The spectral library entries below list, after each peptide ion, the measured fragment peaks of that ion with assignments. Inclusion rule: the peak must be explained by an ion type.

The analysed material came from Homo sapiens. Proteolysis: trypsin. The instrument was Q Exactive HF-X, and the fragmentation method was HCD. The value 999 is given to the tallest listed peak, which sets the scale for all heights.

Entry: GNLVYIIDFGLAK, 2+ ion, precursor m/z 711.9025
120.081	346	imm(F)
129.102	357	y1-H2O
130.085	75	y1-NH3
136.076	322	imm(Y)
147.113	140	y1
155.044	132	b2-NH3
172.071	999	b2
185.164	153	int(LV-CO)
200.138	80	y2-H2O
201.122	106	y2-NH3
213.159	77	int(LV)
218.148	102	y2
257.161	261	a3
285.155	987	b3
356.227	63	a4
384.220	110	b4
388.254	137	y4
535.325	239	y5
650.355	149	y6
763.433	258	y7
876.514	183	y8
1039.577	518	y9
1138.635	98	y10
Assignment confidence: very high

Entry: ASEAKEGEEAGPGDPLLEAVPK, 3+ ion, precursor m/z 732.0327
155.082	243	int(GP)
159.076	228	b2
183.149	219	int(PL-CO)
211.144	142	int(PL)
212.104	166	int(GPG)
226.155	147	y2-H2O
244.165	999	y2
270.108	776	b3-H2O
288.118	109	b3
324.227	94	int(PLL)
327.130	533	int(GPGD)
343.233	102	y3
359.155	106	b4
414.268	97	y4
433.771	294	y8²⁺
524.304	194	int(PLLEA)
543.314	139	y5
568.322	530	y11²⁺
596.828	114	y12²⁺
623.378	284	int(PLLEAV)
656.402	158	y6
769.474	105	y7
802.350	121	b8
866.534	790	y8
931.399	183	b9
981.550	109	y9
1002.439	203	b10
1038.583	168	y10
1041.454	155	b11-H2O
1059.460	285	b11
1135.633	176	y11
1192.661	140	y12
1328.546	112	b14
Assignment confidence: very high

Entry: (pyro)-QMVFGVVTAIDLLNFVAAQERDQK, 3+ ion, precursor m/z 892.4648
201.123	78	int(VT)
205.097	134	int(FG)
257.160	71	y2-H2O
258.144	137	y2-NH3
275.171	198	y2
304.165	225	int(VFG)
314.152	130	a3
342.148	524	b3
401.204	108	int(TAID)
461.221	192	a4
489.216	516	b4
518.243	114	a5
546.235	999	b5
617.311	148	a6
645.306	237	b6
675.343	65	y5
766.413	122	y13²⁺
803.396	123	y6
823.925	106	y14²⁺
824.430	127	y14²⁺ 13C
874.434	197	y7
880.466	198	y15²⁺
915.989	154	y16²⁺
916.486	189	y16²⁺ 13C
945.473	364	y8
966.514	425	y17²⁺
1016.047	646	y18²⁺
1044.543	226	y9
1065.579	79	y19²⁺
1094.093	233	y20²⁺
1191.611	155	y10
1305.650	318	y11
1418.730	151	y12
1646.838	125	y14
Assignment confidence: very high

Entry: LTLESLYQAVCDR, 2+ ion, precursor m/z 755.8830
136.075	609	imm(Y)
175.119	652	y1
187.143	585	a2
197.127	467	b2-H2O
201.123	194	int(SL)
215.139	697	b2
243.133	299	int(LE)
310.211	468	b3-H2O
563.259	284	y5
691.311	380	y6
854.383	999	y7
967.467	213	y8
1054.496	744	y9
1296.622	235	y11
Assignment confidence: very high